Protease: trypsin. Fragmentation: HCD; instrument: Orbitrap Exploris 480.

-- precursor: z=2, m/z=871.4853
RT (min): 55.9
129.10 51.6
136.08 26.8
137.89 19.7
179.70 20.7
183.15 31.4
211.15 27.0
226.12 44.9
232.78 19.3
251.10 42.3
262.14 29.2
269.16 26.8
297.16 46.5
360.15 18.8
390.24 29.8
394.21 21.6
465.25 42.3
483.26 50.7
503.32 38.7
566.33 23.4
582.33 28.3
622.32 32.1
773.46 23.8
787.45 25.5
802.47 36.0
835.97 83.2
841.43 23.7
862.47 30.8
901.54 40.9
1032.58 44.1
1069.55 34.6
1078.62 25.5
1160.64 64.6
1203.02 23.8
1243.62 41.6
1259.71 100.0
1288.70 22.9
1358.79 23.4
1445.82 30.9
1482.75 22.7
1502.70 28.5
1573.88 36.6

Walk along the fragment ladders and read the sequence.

In neutral form, the 2+ precursor at m/z 871.4853 has a mass of 1740.956 Da.

y ions: C-terminus first, starting mass water plus a proton (19.018):
y2 262.14: +243.12 = a gap that may be D + K, or R + S (this step gives no order)
y3 390.24: +128.10 = K
y4 503.32: +113.08 = L/I
y? 802.47: +299.15 = a gap that may be L/I + W (this step gives no order)
y? 901.54: +99.07 = V
y? 1032.58: +131.04 = M
y? 1160.64: +128.06 = Q
y? 1259.71: +99.07 = V
y? 1358.79: +99.08 = V
y? 1445.82: +87.03 = S
y? 1573.88: +128.06 = a gap that may be Q, or A + G (this step gives no order)
Whole peptide (MH+) minus the last y ion: 168.08 = a gap that may be A + P (this step gives no order)

b fragments, read from the N-terminus, starting with one proton (1.007):
b? 226.12: +225.11 = a gap that may be P + Q (this step gives no order)
b? 297.16: +71.04 = A
b? 483.26: +186.10 = a gap that may be S + V (this step gives no order)
b? 582.33: +99.07 = V
b? 841.43: +259.10 = a gap that may be C + R, or M + Q (this step gives no order)
b? 1069.55: +228.12 = a gap that may be D + L/I, or E + V (this step gives no order)

The complement of y 1573.88 lies 57.03 from b 226.12: G
The complement of y 802.47 lies 129.05 from b 1069.55: E
The complement of y 503.32 lies 170.10 from b 1069.55: a gap that may be A + V, or G + L/I (this step gives no order)

These singly charged ions give only part of the sequence: [168.08 Da]GASVVQMVE[170.10 Da]LK[243.12 Da]. L is written for L/I.

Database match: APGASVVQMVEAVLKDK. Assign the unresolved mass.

168.08 Da is AP, whose residues add up to 168.090.
170.10 Da is AV, whose residues add up to 170.106.
243.12 Da is DK, whose residues add up to 243.122.
Peptide mass: 1740.944 Da (calculated).

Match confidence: near certain
Ion assignments: 262.14 is y2 | 390.24 is y3 | 503.32 is y4 | 802.47 is y7 | 901.54 is y8 | 1032.58 is y9 | 1160.64 is y10 | 1259.71 is y11 | 1358.79 is y12 | 1445.82 is y13 | 1573.88 is y15 | 787.45 is y15++ | 835.97 is y16++ | 226.12 is b3 | 297.16 is b4 | 483.26 is b6 | 582.33 is b7 | 841.43 is b9 | 1069.55 is b11 | 129.10 is y1-H2O | 465.25 is b6-H2O | 269.16 is a4 | 862.47 is parent-H2O++